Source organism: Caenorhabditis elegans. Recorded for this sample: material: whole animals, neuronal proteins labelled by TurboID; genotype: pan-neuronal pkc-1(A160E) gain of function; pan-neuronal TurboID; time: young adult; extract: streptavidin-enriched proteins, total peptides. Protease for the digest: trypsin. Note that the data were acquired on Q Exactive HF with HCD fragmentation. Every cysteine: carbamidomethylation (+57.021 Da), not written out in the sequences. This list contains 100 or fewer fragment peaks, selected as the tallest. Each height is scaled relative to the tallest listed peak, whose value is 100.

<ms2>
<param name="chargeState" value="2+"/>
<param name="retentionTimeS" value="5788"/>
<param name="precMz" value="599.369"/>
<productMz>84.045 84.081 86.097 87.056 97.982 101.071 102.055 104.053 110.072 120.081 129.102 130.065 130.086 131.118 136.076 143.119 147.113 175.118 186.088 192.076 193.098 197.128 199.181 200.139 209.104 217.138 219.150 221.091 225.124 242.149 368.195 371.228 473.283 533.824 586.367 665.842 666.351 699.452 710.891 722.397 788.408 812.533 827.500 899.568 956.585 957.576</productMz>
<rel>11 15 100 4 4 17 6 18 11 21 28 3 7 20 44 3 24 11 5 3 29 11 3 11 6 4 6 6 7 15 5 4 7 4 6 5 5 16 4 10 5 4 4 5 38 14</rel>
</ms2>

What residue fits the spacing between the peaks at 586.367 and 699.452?
A difference of 113.085 is observed; it matches leucine or isoleucine (L/I), residue mass 113.084.

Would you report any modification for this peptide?
The answer is no.

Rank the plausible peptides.
IQGSILIAVQR [99%]

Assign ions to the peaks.
84.05 imm. Q-NH3; 86.10 imm. L/I; 101.07 imm. Q; 175.12 y1; 225.12 b2-NH3; 242.15 b2; 368.20 b4-H2O; 371.23 int(GSIL); 473.28 y4; 533.82 y10-H2O²⁺; 586.37 y5; 699.45 y6; 812.53 y7; 899.57 y8; 956.59 y9

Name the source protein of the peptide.
Eukaryotic translation initiation factor 3 subunit C (eif-3.C, O02328), residues 415 to 425.

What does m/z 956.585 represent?
You are looking at y9 at m/z 956.585, which corresponds to the last 9 residues (GSILIAVQR), charge 1+.